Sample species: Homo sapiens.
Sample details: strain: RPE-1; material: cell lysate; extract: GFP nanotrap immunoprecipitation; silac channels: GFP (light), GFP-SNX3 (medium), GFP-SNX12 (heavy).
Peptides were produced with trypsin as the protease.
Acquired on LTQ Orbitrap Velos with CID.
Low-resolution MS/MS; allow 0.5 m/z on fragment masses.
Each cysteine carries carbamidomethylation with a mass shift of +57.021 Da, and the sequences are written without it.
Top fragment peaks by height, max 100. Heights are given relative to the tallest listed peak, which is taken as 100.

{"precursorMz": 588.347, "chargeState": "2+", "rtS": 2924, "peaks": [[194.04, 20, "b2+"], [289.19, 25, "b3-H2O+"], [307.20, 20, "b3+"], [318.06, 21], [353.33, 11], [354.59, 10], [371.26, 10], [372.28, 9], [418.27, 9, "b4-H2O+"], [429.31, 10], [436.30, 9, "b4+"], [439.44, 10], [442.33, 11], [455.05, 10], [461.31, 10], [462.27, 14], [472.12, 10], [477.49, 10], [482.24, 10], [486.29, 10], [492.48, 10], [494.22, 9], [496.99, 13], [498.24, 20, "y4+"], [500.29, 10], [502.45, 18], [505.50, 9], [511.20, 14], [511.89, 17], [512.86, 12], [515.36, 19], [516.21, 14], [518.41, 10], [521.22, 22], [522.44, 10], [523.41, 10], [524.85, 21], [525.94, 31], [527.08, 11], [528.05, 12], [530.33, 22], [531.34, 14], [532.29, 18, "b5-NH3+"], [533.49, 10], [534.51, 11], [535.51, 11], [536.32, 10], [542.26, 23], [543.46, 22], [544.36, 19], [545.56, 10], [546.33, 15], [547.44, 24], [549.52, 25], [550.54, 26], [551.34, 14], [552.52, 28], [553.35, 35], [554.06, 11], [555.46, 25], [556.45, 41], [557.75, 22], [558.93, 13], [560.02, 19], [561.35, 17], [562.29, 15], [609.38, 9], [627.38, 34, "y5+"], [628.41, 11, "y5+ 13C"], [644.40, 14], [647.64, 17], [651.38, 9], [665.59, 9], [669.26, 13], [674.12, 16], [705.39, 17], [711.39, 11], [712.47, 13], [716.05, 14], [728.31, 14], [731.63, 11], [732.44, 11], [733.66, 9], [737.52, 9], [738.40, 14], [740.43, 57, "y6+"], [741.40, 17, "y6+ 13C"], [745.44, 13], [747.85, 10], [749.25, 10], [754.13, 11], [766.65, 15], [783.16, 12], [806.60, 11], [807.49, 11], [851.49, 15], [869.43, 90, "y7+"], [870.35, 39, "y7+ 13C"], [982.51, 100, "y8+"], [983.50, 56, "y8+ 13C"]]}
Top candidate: GK(+8)IELEETIK(+8)
Confidence: almost certain, 99%
Modifications: a heavy SILAC label on K2 and a heavy SILAC label on K10
Chemical formula: C39[13C]12H90N8[15N]4O18
Calculated monoisotopic mass: 1174.6780 Da
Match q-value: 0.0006
Residues whose order the peaks leave open: G1-K2, E7-K10